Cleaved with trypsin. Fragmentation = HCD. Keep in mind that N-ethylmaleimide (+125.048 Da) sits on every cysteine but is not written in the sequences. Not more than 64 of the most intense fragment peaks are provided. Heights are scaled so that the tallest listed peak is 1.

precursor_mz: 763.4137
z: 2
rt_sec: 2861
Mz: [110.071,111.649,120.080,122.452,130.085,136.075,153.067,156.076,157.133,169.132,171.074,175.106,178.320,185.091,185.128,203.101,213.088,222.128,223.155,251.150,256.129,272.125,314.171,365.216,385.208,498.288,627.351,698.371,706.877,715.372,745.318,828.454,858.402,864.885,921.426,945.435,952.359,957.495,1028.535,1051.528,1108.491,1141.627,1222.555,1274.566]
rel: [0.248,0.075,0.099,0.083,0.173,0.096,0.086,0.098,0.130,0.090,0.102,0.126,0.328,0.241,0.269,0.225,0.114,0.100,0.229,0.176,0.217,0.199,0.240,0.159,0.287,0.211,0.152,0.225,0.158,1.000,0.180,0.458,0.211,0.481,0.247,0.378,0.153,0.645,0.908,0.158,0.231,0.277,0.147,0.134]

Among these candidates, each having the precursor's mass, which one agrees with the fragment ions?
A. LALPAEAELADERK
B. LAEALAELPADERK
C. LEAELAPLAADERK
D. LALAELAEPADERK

B fits best.

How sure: firm
Fragment assignments: 130.085 (y1-NH3+), 157.133 (a2+), 185.128 (b2+), 272.125 (internal-AEA), 314.171 (b3+), 385.208 (b4+), 498.288 (b5+), 698.371 (b7+), 706.877 (y13++), 715.372 (y6+), 828.454 (y7+), 957.495 (y8+), 1028.535 (y9+), 1141.627 (y10+)